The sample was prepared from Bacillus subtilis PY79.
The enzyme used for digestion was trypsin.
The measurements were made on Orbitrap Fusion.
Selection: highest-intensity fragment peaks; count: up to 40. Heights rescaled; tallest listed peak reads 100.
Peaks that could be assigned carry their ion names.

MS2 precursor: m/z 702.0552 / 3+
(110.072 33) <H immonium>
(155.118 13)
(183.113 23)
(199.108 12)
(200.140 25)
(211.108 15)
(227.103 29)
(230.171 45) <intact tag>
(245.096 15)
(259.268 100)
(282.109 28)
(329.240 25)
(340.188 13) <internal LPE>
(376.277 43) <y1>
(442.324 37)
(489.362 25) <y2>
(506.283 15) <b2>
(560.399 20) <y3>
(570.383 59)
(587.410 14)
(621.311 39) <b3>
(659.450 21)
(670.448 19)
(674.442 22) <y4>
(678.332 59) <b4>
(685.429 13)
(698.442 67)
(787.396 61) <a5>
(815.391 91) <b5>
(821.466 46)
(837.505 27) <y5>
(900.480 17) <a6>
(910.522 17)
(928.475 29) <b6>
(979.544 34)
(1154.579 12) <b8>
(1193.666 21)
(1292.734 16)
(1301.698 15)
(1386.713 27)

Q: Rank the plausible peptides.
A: [TMT6plex]-FEDGHLPEIYNAIK[TMT6plex]
Confidence in the match: 0.99

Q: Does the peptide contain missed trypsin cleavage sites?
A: Zero missed sites.

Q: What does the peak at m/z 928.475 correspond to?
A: The ion b6 accounts for m/z 928.475: the first 6 residues (FEDGHL), charge 1+.

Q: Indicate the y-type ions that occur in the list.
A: y1, y2, y3, y4 and y5.